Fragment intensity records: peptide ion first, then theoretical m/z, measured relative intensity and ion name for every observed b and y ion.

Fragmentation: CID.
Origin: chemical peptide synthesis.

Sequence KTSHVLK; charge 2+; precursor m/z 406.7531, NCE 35
147.1128 32 y_1
230.1499 1 b_2
260.1969 9 y_2
277.1583 6 b_5^2+
292.1818 4 y_5^2+
317.1819 3 b_3
342.7056 34 y_6^2+
359.2653 3 y_3
454.2408 2 b_4
496.3242 2 y_4
553.3093 34 b_5
583.3562 2 y_5
666.3933 100 b_6
684.4039 32 y_6

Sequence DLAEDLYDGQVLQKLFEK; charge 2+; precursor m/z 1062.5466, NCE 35
300.1554 1 b_3
423.2238 14 y_3
429.1980 5 b_4
536.3079 16 y_4
544.2249 8 b_5
595.3506 4 y_10^2+
652.8641 3 y_11^2+
657.3090 18 b_6
664.4028 18 y_5
734.3958 4 y_12^2+
790.9377 44 y_13^2+
792.4614 14 y_6
794.8963 3 b_14^2+
820.3723 15 b_7
848.4512 24 y_14^2+
851.4384 2 b_15^2+
905.5455 34 y_7
912.9725 20 y_15^2+
924.9725 1 b_16^2+
935.3993 14 b_8
948.4911 25 y_16^2+
989.4938 3 b_17^2+
992.4207 3 b_9
1004.6139 45 y_8
1005.0331 45 y_17^2+
1120.4794 7 b_10
1132.6725 5 y_9
1189.6940 100 y_10
1219.5477 16 b_11
1304.7208 48 y_11
1332.6318 8 b_12
1460.6903 7 b_13
1467.7842 38 y_12
1580.8683 8 y_13
1588.7853 2 b_14
1695.8953 7 y_14
1701.8694 15 b_15
1824.9379 2 y_15
1848.9379 8 b_16
1895.9750 1 y_16
1977.9803 5 b_17

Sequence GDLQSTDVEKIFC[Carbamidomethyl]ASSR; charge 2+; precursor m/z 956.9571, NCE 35
286.1397 2 b_3
349.1830 2 y_3
414.1983 4 b_4
420.2201 3 y_4
501.2303 1 b_5
537.2591 2 b_10^2+
549.2740 2 y_9^2+
580.2508 12 y_5
593.8011 2 b_11^2+
602.2780 3 b_6
656.3217 2 y_11^2+
667.3353 1 b_12^2+
706.8456 7 y_12^2+
717.3050 6 b_7
727.3192 47 y_6
747.3506 5 b_13^2+
750.3616 16 y_13^2+
814.3909 17 y_14^2+
816.3734 9 b_8
826.3853 12 b_15^2+
840.4033 33 y_7
869.9012 14 b_16^2+
870.9329 100 y_15^2+
928.4464 21 y_16^2+
945.4160 24 b_9
968.4982 25 y_8
1073.5110 5 b_10
1097.5408 36 y_9
1186.5950 24 b_11
1196.6093 25 y_10
1311.6361 20 y_11
1333.6635 7 b_12
1412.6838 13 y_12
1493.6941 3 b_13
1499.7158 22 y_13
1564.7312 4 b_14
1627.7744 2 y_14
1651.7632 3 b_15
1738.7953 7 b_16
1740.8585 1 y_15
1855.8855 1 y_16

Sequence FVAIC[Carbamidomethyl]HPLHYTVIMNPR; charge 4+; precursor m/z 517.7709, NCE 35
175.1190 4 y_1
247.1441 100 b_2
259.1312 4 y_4^2+
272.1717 16 y_2
315.6732 36 y_5^2+
318.1812 12 b_3
359.1884 2 b_9^3+
364.6811 2 b_6^2+
365.2074 8 y_6^2+
377.5307 1 y_9^3+
386.2146 27 y_3
413.2074 1 b_7^2+
413.5428 1 b_10^3+
415.2254 8 y_10^3+
415.7313 8 y_7^2+
431.2653 4 b_4
447.2254 24 b_11^3+
447.5763 24 y_11^3+
480.2482 14 b_12^3+
493.2626 4 y_12^3+
497.2629 15 y_8^2+
517.9429 1 b_13^3+
546.6061 19 y_13^3+
561.6230 5 b_14^3+
565.7924 2 y_9^2+
584.3008 42 y_14^3+
591.2960 3 b_5
619.8106 11 b_10^2+
622.3344 2 y_10^2+
630.3392 49 y_5
641.0027 54 y_16^3+
670.3344 19 b_11^2+
670.8608 42 y_11^2+
719.8687 74 b_12^2+
728.3549 2 b_6
729.4076 21 y_6
739.3903 15 y_12^2+
776.4106 20 b_13^2+
819.4056 22 y_13^2+
825.4076 2 b_7
830.4553 8 y_7
841.9309 3 b_14^2+
875.9476 1 y_14^2+
911.4662 1 y_15^2+
938.4917 1 b_8
947.4788 1 b_16^2+
993.5186 3 y_8
1075.5505 1 b_9
1243.6616 1 y_10
1340.7144 1 y_11
1438.7300 1 b_12

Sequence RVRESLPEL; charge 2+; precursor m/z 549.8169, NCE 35
256.1768 4 b_2
261.1445 1 y_2
271.1639 7 b_4^2+
314.6799 8 b_5^2+
358.1973 58 y_3
371.2219 17 b_6^2+
412.2779 19 b_3
419.7483 15 b_7^2+
471.2813 7 y_4
484.2696 95 b_8^2+
541.3205 100 b_4
558.3134 1 y_5
628.3525 3 b_5
687.3560 1 y_6
741.4366 11 b_6
838.4894 1 b_7
843.4570 2 y_7
942.5255 6 y_8
967.5320 1 b_8

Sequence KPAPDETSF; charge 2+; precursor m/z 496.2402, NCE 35
166.0863 42 y_1
226.1550 18 b_2
253.1183 37 y_2
255.1396 1 b_5^2+
297.1921 19 b_3
354.1660 7 y_3
370.1847 3 b_7^2+
394.2449 2 b_4
413.7007 13 b_8^2+
483.2086 2 y_4
509.2718 4 b_5
598.2355 1 y_5
638.3144 20 b_6
695.2883 27 y_6
739.3621 56 b_7
766.3254 21 y_7
826.3941 100 b_8
863.3781 1 y_8

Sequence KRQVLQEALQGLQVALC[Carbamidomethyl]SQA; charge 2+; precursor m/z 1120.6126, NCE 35
413.2619 2 b_3
465.1762 14 y_4
512.3303 7 b_4
578.2603 11 y_5
625.4144 18 b_5
626.3621 5 b_11^2+
649.2974 17 y_6
746.9333 6 b_13^2+
748.3658 16 y_7
753.4730 23 b_6
796.4676 13 b_14^2+
831.9861 21 b_15^2+
876.4244 19 y_8
882.5156 40 b_7
888.5281 48 b_16^2+
953.5527 40 b_8
968.5435 48 b_17^2+
989.5084 8 y_9
1012.0595 28 b_18^2+
1046.5299 16 y_10
1056.5652 15 y_19^2+
1066.6367 100 b_9
1076.0887 100 b_19^2+

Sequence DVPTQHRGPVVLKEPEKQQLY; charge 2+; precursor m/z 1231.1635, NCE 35
541.2617 1 b_5
551.2824 1 y_4
638.3508 1 y_10^2+
650.3621 1 b_12^2+
678.3206 1 b_6
679.3774 8 y_5
714.4095 1 b_13^2+
737.4192 1 y_12^2+
808.4199 1 y_6
814.4564 1 y_14^2+
834.4217 6 b_7
891.4431 7 b_8
892.5069 1 y_15^2+
905.4727 23 y_7
956.0260 7 b_17^2+
961.0363 3 y_16^2+
988.4959 1 b_9
1020.0552 1 b_18^2+
1025.0657 4 y_17^2+
1034.5153 5 y_8
1075.5895 4 y_18^2+
1084.0846 11 b_19^2+
1087.5643 4 b_10
1124.1158 51 y_19^2+
1140.6266 25 b_20^2+
1162.6102 3 y_9
1173.6500 100 y_20^2+
1186.6327 17 b_11
1275.6943 6 y_10
1299.7168 7 b_12
1374.7627 3 y_11
1427.8118 17 b_13
1556.8544 24 b_14
1570.8839 1 y_13
1627.9054 7 y_14
1653.9071 1 b_15
1782.9497 7 b_16
1784.0065 4 y_15
1911.0447 1 b_17
1921.0654 2 y_16

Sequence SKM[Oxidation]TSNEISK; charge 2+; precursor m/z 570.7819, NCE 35
216.1343 39 b_2
234.1448 16 y_2
276.1283 1 b_5^2+
333.1498 1 b_6^2+
339.1768 1 y_6^2+
347.2289 12 y_3
363.1697 5 b_3
397.6711 1 b_7^2+
454.2131 6 b_8^2+
463.2184 2 y_8^2+
464.2173 5 b_4
476.2715 6 y_4
497.7291 4 b_9^2+
527.2659 15 y_9^2+
551.2494 5 b_5
590.3144 8 y_5
665.2923 3 b_6
677.3464 21 y_6
778.3941 69 y_7
794.3349 8 b_7
907.4189 25 b_8
925.4295 100 y_8
994.4510 9 b_9
1053.5245 1 y_9

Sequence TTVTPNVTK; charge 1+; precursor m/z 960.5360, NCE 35
302.1711 1 b_3
347.2289 3 y_3
403.2187 2 b_4
461.2718 3 y_4
500.2715 1 b_5
558.3246 100 y_5
614.3144 3 b_6
659.3723 26 y_6
713.3828 10 b_7
758.4407 10 y_7
814.4305 4 b_8
859.4883 2 y_8